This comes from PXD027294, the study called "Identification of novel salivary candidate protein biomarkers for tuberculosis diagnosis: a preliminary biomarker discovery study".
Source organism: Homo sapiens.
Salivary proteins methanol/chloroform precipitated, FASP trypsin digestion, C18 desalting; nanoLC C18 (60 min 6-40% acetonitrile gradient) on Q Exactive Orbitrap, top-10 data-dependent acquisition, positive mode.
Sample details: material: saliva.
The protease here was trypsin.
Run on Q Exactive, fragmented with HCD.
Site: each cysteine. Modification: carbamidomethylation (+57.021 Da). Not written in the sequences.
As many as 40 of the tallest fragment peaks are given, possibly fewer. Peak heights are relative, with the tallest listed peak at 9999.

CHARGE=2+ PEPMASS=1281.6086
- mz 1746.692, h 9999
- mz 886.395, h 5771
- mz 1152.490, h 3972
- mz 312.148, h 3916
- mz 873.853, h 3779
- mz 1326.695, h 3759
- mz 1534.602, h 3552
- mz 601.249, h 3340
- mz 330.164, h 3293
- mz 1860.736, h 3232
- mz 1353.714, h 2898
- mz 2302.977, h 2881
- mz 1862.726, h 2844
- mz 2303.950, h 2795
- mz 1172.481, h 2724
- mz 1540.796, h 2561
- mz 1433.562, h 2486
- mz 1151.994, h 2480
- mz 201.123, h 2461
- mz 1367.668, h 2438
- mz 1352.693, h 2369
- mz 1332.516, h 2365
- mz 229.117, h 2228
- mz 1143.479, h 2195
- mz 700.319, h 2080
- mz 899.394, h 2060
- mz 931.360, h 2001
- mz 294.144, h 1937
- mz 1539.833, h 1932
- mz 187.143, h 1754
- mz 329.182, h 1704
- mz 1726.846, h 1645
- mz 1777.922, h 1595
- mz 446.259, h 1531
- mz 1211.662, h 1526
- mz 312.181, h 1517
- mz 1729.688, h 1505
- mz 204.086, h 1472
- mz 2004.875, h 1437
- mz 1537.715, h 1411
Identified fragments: 899.394 [y7] | 1367.668 [y12] | 2004.875 [y17]
Matches: {"KTQTVCNFTDGALVQHQEWDGK": 0.60}
Precursor neutral mass: 2561.203 Da